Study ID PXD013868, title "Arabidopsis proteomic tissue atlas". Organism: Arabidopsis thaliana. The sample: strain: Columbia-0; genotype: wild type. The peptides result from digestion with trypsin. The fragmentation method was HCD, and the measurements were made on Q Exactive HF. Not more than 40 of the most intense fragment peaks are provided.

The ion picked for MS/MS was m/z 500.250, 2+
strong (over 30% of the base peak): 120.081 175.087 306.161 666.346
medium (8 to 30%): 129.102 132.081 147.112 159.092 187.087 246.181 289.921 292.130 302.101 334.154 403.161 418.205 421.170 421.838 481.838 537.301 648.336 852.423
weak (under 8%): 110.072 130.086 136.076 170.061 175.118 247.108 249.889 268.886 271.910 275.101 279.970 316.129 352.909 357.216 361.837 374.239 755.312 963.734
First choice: FWEYQVK (0.99)
Modified residues: none
Matched intensity: 66%
Peak annotations: imm. F (120.08), y(1)-H2O (129.10), y(1)-NH3 (130.09), imm. Y (136.08), y(1) (147.11), imm. W (159.09), y(2) (246.18), int(YQ) (292.13), a(2) (306.16), int(WE) (316.13), b(2) (334.15), y(3)-NH3 (357.22), y(3) (374.24), int(EYQ-H2O) (403.16), y(6)-NH3++ (418.21), int(EYQ) (421.17), y(4) (537.30), y(5)-H2O (648.34), y(5) (666.35), y(6) (852.42)